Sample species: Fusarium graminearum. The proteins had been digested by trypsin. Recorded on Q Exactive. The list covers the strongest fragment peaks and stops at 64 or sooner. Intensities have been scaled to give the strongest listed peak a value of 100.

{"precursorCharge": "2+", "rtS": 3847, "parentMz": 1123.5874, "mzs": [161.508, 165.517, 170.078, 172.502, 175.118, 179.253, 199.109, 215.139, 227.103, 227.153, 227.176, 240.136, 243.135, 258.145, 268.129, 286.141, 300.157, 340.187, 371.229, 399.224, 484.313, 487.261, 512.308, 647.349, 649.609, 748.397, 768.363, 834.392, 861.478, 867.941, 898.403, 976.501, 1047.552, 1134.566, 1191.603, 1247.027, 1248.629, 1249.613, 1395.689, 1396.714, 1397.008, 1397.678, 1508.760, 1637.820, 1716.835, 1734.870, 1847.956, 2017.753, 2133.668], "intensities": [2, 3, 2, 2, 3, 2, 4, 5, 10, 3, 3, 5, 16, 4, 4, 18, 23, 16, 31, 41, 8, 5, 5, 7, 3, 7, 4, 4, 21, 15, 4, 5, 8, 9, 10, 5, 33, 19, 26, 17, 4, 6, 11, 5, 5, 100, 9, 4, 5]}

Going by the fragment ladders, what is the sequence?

The precursor is at m/z 1123.5874, its charge is 2+, and its neutral mass is 2245.160 Da.

y ladder from the C-terminus, baseline water + proton = 19.018:
y1 175.118: +156.100 = R
y? 647.349: +472.231 = a gap, left open
y? 748.397: +101.048 = T
y? 861.478: +113.081 = L/I
y? 976.501: +115.023 = D
y? 1047.552: +71.051 = A
y? 1134.566: +87.014 = S
y? 1191.603: +57.037 = G
y? 1248.629: +57.026 = G
y? 1395.689: +147.060 = F
y? 1508.760: +113.071 = L/I
y? 1637.820: +129.060 = E
y? 1734.870: +97.050 = P
y? 1847.956: +113.086 = L/I
Delta mass, final y ion to intact peptide (MH+): 398.21 = a gap, left open

In the b series, reading runs from the N-terminus and begins at a proton (1.007):
b2 243.135: +242.128 = a gap that may be E + L/I, or K + N (this step gives no order)
b3 300.157: +57.022 = G
b4 399.224: +99.067 = V
b5 512.308: +113.084 = L/I

What the steps support is (242.128 Da)GVLPELFGGSADLT(472.231 Da)R; they leave the rest open. L = Leu or Ile.

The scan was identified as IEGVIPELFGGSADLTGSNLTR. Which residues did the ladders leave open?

Gap 242.128 -> IE (242.127)
Gap 472.231 -> GSNLT (472.228)
Peptide mass: 2245.159 Da (calculated).

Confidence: confident
Fragment matches:
y1 175.118
int PE-CO 199.109
a2 215.139
int PE 227.103
b2 243.135
int EGV-H2O 268.129
int EGV 286.141
b3 300.157
int IPE 340.187
a4 371.229
b4 399.224
a5 484.313
b5 512.308
y6 647.349
y7 748.397
y8 861.478
y17²⁺ 867.941
y9 976.501
y10 1047.552
y11 1134.566
y12 1191.603
y13 1248.629
y14 1395.689
y15 1508.760
y16 1637.820
y17-H2O 1716.835
y17 1734.870
y18 1847.956